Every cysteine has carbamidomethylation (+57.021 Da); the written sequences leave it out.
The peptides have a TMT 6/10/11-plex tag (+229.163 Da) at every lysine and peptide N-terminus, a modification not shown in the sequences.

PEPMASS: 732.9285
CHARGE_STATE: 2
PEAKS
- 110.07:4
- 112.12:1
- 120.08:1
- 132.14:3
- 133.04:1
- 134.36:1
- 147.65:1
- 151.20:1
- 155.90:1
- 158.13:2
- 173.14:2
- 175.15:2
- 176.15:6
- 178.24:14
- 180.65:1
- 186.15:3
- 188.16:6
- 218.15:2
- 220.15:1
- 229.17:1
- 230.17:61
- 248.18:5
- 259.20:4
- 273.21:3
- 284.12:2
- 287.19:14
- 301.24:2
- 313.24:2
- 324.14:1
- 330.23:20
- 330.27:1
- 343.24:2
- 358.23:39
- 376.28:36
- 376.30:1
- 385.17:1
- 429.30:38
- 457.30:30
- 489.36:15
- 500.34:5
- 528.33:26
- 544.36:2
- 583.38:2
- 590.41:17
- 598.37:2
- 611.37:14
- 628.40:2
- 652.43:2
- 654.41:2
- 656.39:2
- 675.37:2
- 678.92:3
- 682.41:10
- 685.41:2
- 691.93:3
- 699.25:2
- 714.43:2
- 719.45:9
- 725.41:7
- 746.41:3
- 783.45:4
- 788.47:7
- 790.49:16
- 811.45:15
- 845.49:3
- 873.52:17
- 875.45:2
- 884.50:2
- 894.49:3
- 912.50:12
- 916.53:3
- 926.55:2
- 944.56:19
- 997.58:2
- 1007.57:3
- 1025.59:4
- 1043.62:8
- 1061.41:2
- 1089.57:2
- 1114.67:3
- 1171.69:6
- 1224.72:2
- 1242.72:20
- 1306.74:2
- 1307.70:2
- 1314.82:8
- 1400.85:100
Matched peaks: 230.17 is cleaved tag | 259.20 is a1 | 287.19 is b1 | 330.23 is a2 | 358.23 is b2 | 376.28 is y1 | 429.30 is a3 | 457.30 is b3 | 489.36 is y2 | 500.34 is a4 | 528.33 is b4 | 590.41 is y3 | 611.37 is b5-CH4SO | 675.37 is b5 | 682.41 is b6-CH4SO | 719.45 is y4 | 746.41 is b6 | 790.49 is y5 | 811.45 is b7-CH4SO | 873.52 is y6-CH4SO | 875.45 is b7 | 912.50 is b8-CH4SO | 944.56 is y7-CH4SO | 1025.59 is b9-CH4SO | 1089.57 is b9 | 1114.67 is y9-CH4SO
First choice: GAVAM(+15.99)AETLK
Estimated confidence: 0.99
Modified residues: oxidation on M5
Calculated mass: 1463.8423 Da
Error: +0.1 ppm
Explained intensity: 60%
Bond coverage: 9 of 9
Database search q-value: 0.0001
Source protein: Ran GTPase-activating protein 1 (RANGAP1, P46060)
Location: 252-261
Precursor neutral mass: 1463.842 Da

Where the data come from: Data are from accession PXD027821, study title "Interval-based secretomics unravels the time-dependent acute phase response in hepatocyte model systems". Origin (species): Homo sapiens. Experimental condition: material: secretome (cell culture supernatant). The enzyme used for digestion was trypsin. The peptides were measured on Q Exactive.